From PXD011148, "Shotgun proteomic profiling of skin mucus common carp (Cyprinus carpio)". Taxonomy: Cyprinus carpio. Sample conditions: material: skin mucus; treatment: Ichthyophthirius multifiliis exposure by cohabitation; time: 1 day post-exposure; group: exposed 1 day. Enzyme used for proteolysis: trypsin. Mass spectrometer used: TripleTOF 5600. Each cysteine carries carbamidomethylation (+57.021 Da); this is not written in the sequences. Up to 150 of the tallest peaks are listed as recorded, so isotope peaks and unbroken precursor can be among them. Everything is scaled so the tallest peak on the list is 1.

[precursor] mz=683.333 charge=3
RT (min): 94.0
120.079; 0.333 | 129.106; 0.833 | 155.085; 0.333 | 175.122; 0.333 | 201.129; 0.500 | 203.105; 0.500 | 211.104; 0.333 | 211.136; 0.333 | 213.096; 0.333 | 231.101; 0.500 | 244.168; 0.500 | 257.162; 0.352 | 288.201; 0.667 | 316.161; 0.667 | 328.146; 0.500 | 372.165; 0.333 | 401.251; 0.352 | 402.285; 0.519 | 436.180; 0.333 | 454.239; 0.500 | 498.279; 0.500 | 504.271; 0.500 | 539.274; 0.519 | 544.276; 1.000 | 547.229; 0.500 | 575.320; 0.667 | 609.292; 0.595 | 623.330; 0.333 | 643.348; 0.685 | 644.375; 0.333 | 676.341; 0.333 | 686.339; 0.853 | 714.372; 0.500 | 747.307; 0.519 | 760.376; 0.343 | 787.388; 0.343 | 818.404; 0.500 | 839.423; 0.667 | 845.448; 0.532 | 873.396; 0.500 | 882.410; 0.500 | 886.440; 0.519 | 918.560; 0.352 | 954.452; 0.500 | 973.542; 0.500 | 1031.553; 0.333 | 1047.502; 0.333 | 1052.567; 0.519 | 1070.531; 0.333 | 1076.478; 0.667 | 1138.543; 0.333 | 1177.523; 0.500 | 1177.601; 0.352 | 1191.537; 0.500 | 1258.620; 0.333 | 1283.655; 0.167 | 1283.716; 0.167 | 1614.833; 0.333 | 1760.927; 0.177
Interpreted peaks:
imm. F: 120.08
y1: 175.12
b2-H2O: 211.10
y2: 288.20
y4: 504.27
b5: 544.28
y5: 575.32
y6-NH3: 686.34
y7: 818.40
y9: 1076.48
y10: 1177.52
Rank 1: [Acetyl]-SVPAFIDVTEEDQASELR, probability 90%
Molecular formula: C88H138N22O34 | Calculated monoisotopic mass: 2046.9746 Da | Bond coverage: 8 of 17 | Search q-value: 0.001 | Precursor neutral mass: 2046.977 Da | Residues the ladder does not order: S1-F5, I6-V8, D12-Q13, S15-E16